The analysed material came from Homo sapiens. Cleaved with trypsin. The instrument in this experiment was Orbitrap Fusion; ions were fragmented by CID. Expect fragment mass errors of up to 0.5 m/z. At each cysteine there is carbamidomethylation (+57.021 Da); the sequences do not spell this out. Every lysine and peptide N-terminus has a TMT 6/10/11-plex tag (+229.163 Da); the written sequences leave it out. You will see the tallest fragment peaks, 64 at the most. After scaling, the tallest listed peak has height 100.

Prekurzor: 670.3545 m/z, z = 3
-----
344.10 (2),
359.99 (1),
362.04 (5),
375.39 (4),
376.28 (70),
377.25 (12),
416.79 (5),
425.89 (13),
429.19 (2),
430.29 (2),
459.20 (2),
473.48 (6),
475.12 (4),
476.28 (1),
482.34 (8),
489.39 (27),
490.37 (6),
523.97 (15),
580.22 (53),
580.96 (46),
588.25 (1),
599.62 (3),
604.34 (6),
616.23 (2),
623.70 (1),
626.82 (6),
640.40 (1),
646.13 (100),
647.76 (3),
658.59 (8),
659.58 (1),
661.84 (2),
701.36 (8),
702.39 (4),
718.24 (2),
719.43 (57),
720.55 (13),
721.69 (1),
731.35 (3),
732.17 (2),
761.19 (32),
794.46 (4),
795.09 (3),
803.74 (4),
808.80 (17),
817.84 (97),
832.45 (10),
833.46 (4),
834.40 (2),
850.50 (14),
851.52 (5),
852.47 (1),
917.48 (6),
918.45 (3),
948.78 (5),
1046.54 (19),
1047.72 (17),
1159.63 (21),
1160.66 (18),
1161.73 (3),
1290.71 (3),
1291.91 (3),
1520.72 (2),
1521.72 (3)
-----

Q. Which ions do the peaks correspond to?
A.
b4++ 375.39
b5++ 425.89
b6++ 482.34
y4 489.39
y4 M+1 490.37
y9++ 523.97
y10++ 580.22
b4-H2O 731.35
b4-H2O M+1 732.17
b11++ 761.19
b5-H2O 832.45
b5 850.50
b5 M+1 851.52
y8 917.48
y8 M+1 918.45
y9 1046.54
y10 1159.63
y10 M+1 1160.66
b11 1520.72

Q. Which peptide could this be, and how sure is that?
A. ERAYTLEEEAVSVQR
P(correct): 90%